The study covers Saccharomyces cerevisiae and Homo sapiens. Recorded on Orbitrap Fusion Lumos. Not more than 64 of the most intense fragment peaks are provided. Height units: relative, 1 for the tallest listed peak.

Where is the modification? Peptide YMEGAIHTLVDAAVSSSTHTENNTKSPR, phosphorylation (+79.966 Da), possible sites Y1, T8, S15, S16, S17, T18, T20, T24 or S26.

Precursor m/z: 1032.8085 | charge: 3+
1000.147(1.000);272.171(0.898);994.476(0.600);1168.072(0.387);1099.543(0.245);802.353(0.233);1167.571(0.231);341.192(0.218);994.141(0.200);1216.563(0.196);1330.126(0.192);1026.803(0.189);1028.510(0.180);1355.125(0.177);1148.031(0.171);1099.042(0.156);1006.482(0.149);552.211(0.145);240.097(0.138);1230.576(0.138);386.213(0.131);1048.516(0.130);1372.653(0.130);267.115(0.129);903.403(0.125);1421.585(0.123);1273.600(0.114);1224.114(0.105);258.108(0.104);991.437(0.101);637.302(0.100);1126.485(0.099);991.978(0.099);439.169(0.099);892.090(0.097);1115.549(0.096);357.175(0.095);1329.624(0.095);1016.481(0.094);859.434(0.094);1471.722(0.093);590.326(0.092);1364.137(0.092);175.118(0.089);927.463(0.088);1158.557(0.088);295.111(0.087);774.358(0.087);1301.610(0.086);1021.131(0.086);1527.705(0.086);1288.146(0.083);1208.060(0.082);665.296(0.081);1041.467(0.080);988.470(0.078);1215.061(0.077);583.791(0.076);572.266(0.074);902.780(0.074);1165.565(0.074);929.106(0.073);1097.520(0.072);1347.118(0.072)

The fragment evidence, y3 at 439.169 and b25^2+ at 1329.624, agrees with S26 but not with T24. Modification at S26 explains y3 at 439.169, b23^2+ at 1215.061 and b25^2+ at 1329.624; modification at T20 does not. The site that agrees with y3 at 439.169, y9 at 1126.485 and b25^2+ at 1329.624 is S26 and not T18. The answer is S26, corresponding to YMEGAIHTLVDAAVSSSTHTENNTKS[+79.9663]PR.

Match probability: 0.99
Interpreted peaks:
| m/z | ion |
|---|---|
| 175.12 | y1 |
| 272.17 | y2 |
| 439.17 | y3 |
| 1126.49 | y9 |
| 991.44 | y18^2+ |
| 1097.52 | y20^2+ |
| 1148.03 | y21^2+ |
| 1216.56 | y22^2+ |
| 295.11 | b2 |
| 552.21 | b5 |
| 665.30 | b6 |
| 802.35 | b7 |
| 903.40 | b8 |
| 1016.48 | b9 |
| 1115.55 | b10 |
| 1230.58 | b11 |
| 1301.61 | b12 |
| 1372.65 | b13 |
| 1471.72 | b14 |
| 1215.06 | b23^2+ |
| 1329.62 | b25^2+ |
| 341.19 | y3-H3PO4 |
| 927.46 | y8-H3PO4 |
| 1028.51 | y9-H3PO4 |
| 1165.57 | y10-H3PO4 |
| 1527.71 | y14-H3PO4 |
| 991.98 | y19-H3PO4^2+ |
| 1048.52 | y20-H3PO4^2+ |
| 1099.04 | y21-H3PO4^2+ |
| 1167.57 | y22-H3PO4^2+ |
| 1208.06 | y22-NH3^2+ |
| 1224.11 | y23-H3PO4^2+ |
| 1288.15 | y25-H3PO4^2+ |
| 1364.14 | b26-H3PO4^2+ |
| 267.12 | a2 |
| 637.30 | a6 |
| 774.36 | a7 |
| 1000.15 | p-H3PO4^3+ |
| 1026.80 | p-H2O^3+ |
| 240.10 | int(EGA-H2O) |
| 258.11 | int(EGA) |
| 357.18 | int(VDAA) |
| 1099.54 | y21-H3PO4^2+ iso1 |
| 1168.07 | y22-H3PO4^2+ iso1 |
| 1330.13 | b25^2+ iso1 |